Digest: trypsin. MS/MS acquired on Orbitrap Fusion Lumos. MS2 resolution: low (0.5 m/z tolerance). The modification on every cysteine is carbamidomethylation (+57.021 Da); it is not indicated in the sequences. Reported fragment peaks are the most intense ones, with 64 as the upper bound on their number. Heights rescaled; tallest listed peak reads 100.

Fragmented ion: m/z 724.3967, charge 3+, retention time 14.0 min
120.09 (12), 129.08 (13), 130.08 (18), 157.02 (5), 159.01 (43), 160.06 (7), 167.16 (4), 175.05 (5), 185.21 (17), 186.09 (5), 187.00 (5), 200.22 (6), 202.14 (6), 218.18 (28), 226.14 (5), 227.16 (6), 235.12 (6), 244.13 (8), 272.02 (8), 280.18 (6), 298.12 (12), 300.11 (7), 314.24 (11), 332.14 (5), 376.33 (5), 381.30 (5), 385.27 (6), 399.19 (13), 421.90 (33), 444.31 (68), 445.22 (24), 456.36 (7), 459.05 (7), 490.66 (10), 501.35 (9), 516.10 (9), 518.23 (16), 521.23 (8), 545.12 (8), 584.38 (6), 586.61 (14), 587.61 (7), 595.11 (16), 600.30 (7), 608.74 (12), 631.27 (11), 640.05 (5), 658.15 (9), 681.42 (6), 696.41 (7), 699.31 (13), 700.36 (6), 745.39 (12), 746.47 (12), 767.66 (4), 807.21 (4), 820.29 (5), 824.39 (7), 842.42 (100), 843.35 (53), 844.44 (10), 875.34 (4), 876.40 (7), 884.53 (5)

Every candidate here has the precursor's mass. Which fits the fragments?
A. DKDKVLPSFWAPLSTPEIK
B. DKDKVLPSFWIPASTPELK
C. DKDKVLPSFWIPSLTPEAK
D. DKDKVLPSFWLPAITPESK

Choice C (DKDKVLPSFWIPSLTPEAK).

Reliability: very high, 99%
Peak assignments:
| m/z | ion |
|---|---|
| 120.09 | imm. F |
| 129.08 | y1-H2O+ |
| 130.08 | y1-NH3+ |
| 159.01 | imm. W |
| 200.22 | y2-H2O+ |
| 218.18 | y2+ |
| 226.14 | b2-H2O+ |
| 227.16 | b2-NH3+ |
| 244.13 | b2+ |
| 399.19 | b7++ |
| 421.90 | y8++ |
| 444.31 | y4+ |
| 445.22 | y4+ isotope |
| 516.10 | b9++ |
| 608.74 | b10++ |
| 658.15 | y6+ |
| 681.42 | b6-H2O+ |
| 699.31 | b6+ |
| 700.36 | b6+ isotope |
| 745.39 | y7+ |
| 824.39 | y8-H2O+ |
| 842.42 | y8+ |
| 843.35 | y8+ isotope |